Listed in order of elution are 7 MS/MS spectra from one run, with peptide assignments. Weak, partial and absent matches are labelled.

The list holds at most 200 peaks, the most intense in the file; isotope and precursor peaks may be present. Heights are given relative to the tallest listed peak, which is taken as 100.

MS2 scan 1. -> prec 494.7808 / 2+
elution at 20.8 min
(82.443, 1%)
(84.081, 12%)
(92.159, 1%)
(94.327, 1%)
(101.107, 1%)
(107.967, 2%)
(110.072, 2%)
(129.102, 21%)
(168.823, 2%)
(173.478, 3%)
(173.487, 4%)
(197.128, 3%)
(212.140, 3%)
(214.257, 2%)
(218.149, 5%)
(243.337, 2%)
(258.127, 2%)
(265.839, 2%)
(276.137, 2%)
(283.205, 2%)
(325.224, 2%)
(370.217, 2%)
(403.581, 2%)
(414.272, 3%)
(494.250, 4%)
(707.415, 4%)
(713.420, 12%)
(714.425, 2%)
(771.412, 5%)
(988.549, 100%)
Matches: {"KM(ox)PTTPVKA": "90%"}
Fragment matches: precursor 988.549; y7 713.420; K-NH3 immonium 84.081; b7 771.412; y2 218.149; b2-CH4SO 212.140; y4 414.272; b2 276.137; y7 isotope 714.425; b2-H2O 258.127; a1 101.107

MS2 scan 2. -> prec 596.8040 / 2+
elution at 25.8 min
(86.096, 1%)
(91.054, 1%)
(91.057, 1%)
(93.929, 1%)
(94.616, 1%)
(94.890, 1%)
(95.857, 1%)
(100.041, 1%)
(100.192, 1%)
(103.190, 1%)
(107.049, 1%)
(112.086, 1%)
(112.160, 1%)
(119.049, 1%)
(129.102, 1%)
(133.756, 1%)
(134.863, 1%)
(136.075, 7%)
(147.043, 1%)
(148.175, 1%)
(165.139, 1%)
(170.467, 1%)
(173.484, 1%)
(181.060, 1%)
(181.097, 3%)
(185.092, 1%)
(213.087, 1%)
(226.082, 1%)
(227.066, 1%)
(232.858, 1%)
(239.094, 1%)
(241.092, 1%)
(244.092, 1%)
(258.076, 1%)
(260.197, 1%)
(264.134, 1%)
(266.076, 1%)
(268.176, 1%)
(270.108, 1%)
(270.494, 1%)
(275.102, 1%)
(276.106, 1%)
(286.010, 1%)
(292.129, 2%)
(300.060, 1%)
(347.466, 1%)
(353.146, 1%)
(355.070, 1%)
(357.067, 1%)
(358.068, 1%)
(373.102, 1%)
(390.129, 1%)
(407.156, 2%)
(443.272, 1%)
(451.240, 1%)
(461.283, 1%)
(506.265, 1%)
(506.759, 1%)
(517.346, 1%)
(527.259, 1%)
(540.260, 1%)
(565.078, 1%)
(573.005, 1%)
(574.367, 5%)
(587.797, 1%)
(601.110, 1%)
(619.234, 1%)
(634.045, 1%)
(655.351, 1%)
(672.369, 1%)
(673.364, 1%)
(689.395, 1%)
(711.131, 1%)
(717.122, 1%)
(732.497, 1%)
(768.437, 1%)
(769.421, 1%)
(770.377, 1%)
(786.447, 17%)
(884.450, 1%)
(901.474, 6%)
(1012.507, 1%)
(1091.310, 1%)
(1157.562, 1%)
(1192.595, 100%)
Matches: {"YQDPDGTRKL": "90%"}
Fragment matches: precursor 1192.595; y7 786.447; Y immonium 136.075; y8 901.474; y5 574.367; b3 407.156; b2 292.129; y6 689.395; b2-NH3 275.102; PDGTRK internal 655.351; b3-NH3 390.129; y9-NH3++ 506.759; y7-H2O 768.437; GTRK internal 443.272; y9-NH3 1012.507; PDGTR internal 527.259; y7-NH3 769.421; y8-NH3 884.450; y6-NH3 672.369; a2 264.134; y8++ 451.240; b5 619.234; y2 260.197; y9-H2O++ 506.265; PDG internal 270.108; y4 517.346; precursor-H2O++ 587.797; R-NH3 immonium 112.086; L/I immonium 86.096; b2-NH3 isotope 276.106

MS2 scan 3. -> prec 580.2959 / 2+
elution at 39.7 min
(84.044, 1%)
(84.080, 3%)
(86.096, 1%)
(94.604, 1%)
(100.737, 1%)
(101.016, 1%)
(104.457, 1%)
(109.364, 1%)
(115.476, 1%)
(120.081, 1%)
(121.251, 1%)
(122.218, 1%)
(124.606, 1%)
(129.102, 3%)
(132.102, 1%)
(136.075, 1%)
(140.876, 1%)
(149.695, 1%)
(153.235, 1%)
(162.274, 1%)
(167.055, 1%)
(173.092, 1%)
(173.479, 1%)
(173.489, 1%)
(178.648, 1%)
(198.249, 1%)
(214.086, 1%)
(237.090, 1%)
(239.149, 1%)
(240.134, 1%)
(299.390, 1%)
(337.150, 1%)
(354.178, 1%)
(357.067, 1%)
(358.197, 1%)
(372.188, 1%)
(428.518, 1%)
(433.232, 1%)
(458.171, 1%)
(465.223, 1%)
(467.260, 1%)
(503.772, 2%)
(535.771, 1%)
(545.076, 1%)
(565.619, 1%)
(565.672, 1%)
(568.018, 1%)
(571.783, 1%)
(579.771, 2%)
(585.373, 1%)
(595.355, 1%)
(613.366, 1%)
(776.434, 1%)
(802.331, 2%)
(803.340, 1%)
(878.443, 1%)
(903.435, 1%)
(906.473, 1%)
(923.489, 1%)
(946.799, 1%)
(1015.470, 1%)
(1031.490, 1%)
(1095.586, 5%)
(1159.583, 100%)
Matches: {"KQDKIYFM(ox)A": "60%"}
Fragment matches: precursor 1159.583; K-NH3 immonium 84.080; y2 237.090; precursor-NH3++ 571.783; b7 923.489; F immonium 120.081; Y immonium 136.075; y8 1031.490; y7 903.435; L/I immonium 86.096; y2-CH4SO 173.092; b7-NH3 906.473; b5 613.366; b8++ 535.771; b2-NH3 240.134; b6 776.434; b5-H2O 595.355; b3 372.188; a5 585.373; b3-H2O 354.178; b2-H2O 239.149; Q-NH3 immonium 84.044

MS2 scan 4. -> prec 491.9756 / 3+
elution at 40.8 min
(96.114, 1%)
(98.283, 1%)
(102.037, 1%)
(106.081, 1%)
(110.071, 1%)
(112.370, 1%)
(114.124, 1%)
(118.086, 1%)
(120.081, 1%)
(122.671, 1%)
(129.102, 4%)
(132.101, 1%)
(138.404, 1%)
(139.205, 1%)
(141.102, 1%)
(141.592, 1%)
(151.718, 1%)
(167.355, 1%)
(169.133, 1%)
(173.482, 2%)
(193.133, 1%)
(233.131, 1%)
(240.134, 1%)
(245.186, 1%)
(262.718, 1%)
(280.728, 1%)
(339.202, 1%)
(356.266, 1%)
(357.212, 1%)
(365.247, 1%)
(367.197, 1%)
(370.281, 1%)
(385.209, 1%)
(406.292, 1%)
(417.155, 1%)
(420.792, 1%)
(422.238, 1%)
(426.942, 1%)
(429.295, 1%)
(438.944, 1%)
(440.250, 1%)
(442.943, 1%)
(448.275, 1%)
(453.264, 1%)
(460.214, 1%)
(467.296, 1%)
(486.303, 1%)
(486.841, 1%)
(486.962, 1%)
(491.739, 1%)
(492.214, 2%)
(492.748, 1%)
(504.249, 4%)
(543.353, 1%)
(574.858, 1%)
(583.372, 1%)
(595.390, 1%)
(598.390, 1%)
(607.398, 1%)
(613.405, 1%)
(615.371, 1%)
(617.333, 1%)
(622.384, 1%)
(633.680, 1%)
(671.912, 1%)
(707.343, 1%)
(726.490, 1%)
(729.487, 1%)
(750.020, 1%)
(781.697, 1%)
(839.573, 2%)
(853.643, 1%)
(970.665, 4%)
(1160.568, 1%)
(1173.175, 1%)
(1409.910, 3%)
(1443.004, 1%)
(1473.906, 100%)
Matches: {"M(ox)LKDIKKEKVLL": "60%"}
Fragment matches: precursor 1473.906; y8 970.665; b4 504.249; y7-H2O 839.573; a2 233.131; y1 132.101; y6 729.487; y10-H2O++ 598.390; b11++ 671.912; b4-CH4SO 440.250; y5-H2O 583.372; y6++ 365.247; b5 617.333; precursor-NH3+++ 486.303; b10++ 615.371; y2 245.186; y10++ 607.398; y9++ 543.353; y7++ 429.295

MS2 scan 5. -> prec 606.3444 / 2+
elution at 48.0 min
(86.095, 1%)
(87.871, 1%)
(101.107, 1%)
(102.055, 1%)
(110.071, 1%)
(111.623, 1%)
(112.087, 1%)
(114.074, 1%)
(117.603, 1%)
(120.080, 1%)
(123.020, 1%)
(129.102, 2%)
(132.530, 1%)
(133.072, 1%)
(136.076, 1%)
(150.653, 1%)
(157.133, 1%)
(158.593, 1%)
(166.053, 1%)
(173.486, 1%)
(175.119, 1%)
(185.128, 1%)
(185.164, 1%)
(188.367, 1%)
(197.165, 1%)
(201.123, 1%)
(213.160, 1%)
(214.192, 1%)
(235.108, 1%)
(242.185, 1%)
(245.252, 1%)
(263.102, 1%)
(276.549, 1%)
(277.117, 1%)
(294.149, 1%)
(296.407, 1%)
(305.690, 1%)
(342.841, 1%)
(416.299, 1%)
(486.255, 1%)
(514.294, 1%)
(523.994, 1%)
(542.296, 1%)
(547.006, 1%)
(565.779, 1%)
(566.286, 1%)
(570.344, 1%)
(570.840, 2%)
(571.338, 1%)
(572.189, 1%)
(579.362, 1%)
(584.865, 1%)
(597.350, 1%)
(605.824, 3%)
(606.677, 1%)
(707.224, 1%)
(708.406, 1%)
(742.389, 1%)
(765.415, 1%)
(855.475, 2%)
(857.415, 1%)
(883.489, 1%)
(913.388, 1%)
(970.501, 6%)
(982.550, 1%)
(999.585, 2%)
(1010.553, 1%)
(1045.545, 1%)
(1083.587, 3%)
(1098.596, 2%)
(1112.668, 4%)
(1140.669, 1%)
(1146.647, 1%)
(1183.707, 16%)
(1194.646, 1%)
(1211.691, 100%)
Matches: {"KLDFEYKRL": "90%"}
Fragment matches: y7 970.501; y8 1083.587; y6 855.475; L/I immonium 86.095; y4 579.362; y5 708.406; F immonium 120.080; y8++ 542.296; y3 416.299; a1 101.107; a2 214.192; b2 242.185; Y immonium 136.076; R-NH3 immonium 112.087; E immonium 102.055

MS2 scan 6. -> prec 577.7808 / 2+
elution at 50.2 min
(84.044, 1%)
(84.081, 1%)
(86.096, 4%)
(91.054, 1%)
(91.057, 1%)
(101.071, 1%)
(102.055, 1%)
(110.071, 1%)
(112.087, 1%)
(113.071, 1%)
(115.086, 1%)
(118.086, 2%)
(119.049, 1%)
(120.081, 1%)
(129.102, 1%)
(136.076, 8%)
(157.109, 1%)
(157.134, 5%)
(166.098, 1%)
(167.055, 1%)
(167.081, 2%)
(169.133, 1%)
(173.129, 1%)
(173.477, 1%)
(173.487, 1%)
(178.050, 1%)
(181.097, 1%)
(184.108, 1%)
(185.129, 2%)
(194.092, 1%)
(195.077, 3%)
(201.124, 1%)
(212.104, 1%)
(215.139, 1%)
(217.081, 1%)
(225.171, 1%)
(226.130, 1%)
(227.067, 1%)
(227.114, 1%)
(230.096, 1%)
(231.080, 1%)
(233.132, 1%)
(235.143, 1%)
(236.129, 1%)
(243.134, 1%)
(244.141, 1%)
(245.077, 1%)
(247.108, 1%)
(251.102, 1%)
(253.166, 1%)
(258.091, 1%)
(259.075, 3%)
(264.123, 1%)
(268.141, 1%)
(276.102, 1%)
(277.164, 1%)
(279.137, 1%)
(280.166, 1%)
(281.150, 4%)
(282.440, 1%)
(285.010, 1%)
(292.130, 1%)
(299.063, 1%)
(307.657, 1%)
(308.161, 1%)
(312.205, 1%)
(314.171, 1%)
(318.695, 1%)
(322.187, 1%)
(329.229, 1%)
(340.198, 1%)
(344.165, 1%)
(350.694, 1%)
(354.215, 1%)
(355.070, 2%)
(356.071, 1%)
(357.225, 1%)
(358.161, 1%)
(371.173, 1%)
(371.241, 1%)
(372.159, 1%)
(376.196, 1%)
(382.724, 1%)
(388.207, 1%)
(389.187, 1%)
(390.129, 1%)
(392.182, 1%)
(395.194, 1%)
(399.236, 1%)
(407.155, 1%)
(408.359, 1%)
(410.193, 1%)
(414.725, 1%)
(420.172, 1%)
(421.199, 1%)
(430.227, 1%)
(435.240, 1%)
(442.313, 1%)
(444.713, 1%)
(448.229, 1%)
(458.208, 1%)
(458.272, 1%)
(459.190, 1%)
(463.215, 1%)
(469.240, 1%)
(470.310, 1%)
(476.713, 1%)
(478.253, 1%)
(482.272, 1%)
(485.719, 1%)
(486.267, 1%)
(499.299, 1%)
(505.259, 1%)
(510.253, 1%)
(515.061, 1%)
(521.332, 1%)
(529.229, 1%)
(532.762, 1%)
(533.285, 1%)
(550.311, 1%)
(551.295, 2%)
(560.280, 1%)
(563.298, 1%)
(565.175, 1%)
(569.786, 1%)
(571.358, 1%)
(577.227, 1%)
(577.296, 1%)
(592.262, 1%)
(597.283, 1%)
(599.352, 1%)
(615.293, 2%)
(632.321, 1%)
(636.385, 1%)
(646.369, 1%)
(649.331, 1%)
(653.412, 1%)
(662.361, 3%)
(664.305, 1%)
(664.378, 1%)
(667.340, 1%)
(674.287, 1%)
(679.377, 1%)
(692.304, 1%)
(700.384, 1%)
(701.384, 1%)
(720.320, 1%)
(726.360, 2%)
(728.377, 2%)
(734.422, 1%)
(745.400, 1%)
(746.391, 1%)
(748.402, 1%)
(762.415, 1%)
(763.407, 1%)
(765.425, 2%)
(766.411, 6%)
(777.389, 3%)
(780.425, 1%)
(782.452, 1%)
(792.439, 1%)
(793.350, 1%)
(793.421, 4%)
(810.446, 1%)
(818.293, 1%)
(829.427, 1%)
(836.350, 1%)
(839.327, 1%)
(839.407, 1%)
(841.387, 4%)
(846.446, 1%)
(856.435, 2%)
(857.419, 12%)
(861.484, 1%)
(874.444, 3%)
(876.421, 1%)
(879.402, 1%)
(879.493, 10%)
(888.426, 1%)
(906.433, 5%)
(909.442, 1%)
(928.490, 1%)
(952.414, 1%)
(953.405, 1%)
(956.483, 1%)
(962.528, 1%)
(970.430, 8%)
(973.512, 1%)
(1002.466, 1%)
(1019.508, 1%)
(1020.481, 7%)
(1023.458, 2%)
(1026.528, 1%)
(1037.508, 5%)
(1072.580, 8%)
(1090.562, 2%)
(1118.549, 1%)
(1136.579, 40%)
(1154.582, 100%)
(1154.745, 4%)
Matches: {"ALEDYQRM(ox)L": "90%"}
Fragment matches: y7 970.430; Y immonium 136.076; a2 157.134; y7-CH4SO 906.433; y6 841.387; L/I immonium 86.096; y5-CH4SO 662.361; y6-CH4SO 777.389; b2 185.129; b8 1023.458; y5 726.360; y4 563.298; y7++ 485.719; y3 435.240; E-H2O immonium 84.044; b7 876.421; E immonium 102.055; y2-CH4SO 215.139; Q immonium 101.071; y3-CH4SO 371.241; y4-CH4SO 499.299; b3 314.171; y7-NH3 953.405; b5 592.262; y7-H2O 952.414; R-NH3 immonium 112.087; b6 720.320; y7-H2O++ 476.713; y2 279.137; y6++ 421.199
Another precursor seems to contribute: QM(ox)ISRIEYV [z=2] - y1 118.086; b2 276.102; y2 281.150; b3 389.187; y3 410.193; b5 632.321; y5 679.377; b6 745.400; y6 766.411; b7 874.444; y7 879.493; y8 1026.528; b8 1037.508

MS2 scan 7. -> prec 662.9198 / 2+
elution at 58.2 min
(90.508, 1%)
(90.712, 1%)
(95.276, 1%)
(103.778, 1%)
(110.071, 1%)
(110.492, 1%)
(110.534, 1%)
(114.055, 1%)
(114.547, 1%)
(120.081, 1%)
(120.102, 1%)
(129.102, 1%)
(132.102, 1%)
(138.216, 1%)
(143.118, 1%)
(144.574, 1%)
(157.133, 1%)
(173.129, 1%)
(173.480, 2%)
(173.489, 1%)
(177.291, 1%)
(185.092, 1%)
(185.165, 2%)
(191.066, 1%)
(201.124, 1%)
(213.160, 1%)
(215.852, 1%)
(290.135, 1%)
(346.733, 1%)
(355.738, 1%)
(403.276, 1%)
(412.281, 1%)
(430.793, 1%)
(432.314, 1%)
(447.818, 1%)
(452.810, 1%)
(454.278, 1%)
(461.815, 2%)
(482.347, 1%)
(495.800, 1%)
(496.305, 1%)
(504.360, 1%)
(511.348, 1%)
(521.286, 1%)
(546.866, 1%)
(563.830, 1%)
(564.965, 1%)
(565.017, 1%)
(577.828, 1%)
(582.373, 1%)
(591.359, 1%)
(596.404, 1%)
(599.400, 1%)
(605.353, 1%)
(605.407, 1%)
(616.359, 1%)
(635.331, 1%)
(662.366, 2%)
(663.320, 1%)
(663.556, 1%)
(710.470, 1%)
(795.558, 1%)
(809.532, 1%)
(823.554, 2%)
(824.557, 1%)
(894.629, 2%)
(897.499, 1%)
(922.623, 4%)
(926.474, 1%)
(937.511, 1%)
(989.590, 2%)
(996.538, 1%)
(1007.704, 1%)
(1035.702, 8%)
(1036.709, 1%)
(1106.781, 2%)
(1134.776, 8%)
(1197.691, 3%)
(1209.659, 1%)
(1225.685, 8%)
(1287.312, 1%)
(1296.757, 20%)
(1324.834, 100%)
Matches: {"(ac)-AAIRKKLVIVGD": "85%"}
Fragment matches: precursor 1324.834; b9 1035.702; b10 1134.776; b8 922.623; a10 1106.781; b7 823.554; a8 894.629; b8++ 461.815; b6 710.470; b11++ 596.404; a7 795.558; b4 454.278; b8-H2O++ 452.810; b7++ 412.281; y3 290.135; b5 582.373; y2 191.066; b7-H2O++ 403.276; b2 185.092; b6-H2O++ 346.733; b6++ 355.738; b9 isotope 1036.709; b1 114.055; b7 isotope 824.557

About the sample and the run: The sample originates from Homo sapiens. The sample: run type: fraction series; strain: SK-N-MC expressing HLA-A*02:01; material: cells; health: Ewing sarcoma; treatment: untreated; extract: HLA class I peptides (bb7.2 immunoprecipitation); fraction: 1. Enzyme: none (no digestion step). Data acquired on Orbitrap Fusion.